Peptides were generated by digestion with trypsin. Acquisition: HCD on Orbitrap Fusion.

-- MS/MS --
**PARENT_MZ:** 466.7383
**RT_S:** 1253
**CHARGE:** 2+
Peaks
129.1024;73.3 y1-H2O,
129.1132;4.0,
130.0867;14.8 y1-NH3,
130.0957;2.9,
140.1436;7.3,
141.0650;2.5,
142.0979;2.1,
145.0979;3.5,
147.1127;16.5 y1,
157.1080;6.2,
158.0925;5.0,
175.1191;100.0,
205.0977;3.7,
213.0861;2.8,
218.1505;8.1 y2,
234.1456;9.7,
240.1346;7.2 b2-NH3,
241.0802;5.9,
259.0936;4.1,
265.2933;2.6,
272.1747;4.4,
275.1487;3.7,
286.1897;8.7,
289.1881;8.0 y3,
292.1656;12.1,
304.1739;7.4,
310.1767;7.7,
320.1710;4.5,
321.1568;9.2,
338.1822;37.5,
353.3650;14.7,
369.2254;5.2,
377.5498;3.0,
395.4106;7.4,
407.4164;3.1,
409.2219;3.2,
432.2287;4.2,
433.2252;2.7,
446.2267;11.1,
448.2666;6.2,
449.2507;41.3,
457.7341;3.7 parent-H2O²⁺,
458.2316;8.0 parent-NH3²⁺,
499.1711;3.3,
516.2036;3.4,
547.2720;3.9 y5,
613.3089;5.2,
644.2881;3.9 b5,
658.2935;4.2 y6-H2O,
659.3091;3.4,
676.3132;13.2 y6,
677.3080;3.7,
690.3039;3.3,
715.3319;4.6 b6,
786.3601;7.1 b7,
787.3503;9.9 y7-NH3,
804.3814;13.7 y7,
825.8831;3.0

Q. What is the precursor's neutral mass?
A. The expression (m/z − 1.00728) × 2 evaluates to 931.462 Da.

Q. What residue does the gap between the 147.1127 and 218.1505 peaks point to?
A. The gap equals 71.0378 and corresponds to alanine (A), which has a residue mass of 71.0371.

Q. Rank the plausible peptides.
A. KQEEEAAK
Confidence: 0.99

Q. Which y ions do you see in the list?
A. y1, y2, y3, y5, y6 and y7.

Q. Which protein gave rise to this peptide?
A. GRB10-interacting GYF protein 2 (GIGYF2, Q6Y7W6), residues 842 to 849.

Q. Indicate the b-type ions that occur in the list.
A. b5, b6 and b7.